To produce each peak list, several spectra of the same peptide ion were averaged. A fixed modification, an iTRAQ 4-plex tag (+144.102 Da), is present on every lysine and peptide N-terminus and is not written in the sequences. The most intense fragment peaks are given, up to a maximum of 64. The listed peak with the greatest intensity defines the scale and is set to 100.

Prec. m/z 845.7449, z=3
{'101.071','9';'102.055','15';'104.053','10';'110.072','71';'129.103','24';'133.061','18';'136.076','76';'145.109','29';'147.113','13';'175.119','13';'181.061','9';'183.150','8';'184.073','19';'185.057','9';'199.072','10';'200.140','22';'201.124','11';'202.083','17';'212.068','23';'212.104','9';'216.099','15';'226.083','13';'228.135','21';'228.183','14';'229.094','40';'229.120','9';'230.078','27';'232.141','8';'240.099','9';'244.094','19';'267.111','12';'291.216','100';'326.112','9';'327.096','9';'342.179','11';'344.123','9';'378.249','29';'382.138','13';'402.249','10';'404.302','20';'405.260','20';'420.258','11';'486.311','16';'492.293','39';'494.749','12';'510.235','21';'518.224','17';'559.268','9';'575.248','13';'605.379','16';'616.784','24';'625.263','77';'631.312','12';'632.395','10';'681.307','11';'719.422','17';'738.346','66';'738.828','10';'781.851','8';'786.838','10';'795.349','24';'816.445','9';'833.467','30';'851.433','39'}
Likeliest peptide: SYDDIIHEDENNINNLNSK (0.99)
Formula: C101[13C]6H167N29[15N]2O40
Cleavages seen: 16 of 18
Order not fixed by the main ion series: Y2-D3
Labelled peaks:
291.216: y1+ +K
378.249: y2+ +S
492.293: y3+ +N
605.379: y4+ +L
719.422: y5+ +N
833.467: y6+ +N
232.141: b1+ +S
510.235: b3+ +YD
625.263: b4+ +D
738.346: b5+ +I
851.433: b6+ +I
494.749: b7++ +H
559.268: b8++ +E
616.784: b9++ +D
681.307: b10++ +E
795.349: b12++ +NN
816.445: y6-NH3+
786.838: b12-NH3++
184.073: int NS-H2O
200.140: int NI-CO
201.124: int DI-CO
202.083: int NS
216.099: int EN-CO
226.083: int EN-H2O
228.135: int NI
229.094: int NN
229.120: int DI
244.094: int EN
267.111: int HE
342.179: int NNI
382.138: int HED
102.055: imm(E)
110.072: imm(H)
136.076: imm(Y)
145.109: tag ion

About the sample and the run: The sample was taken from Plasmodium falciparum. Dissociation method: HCD.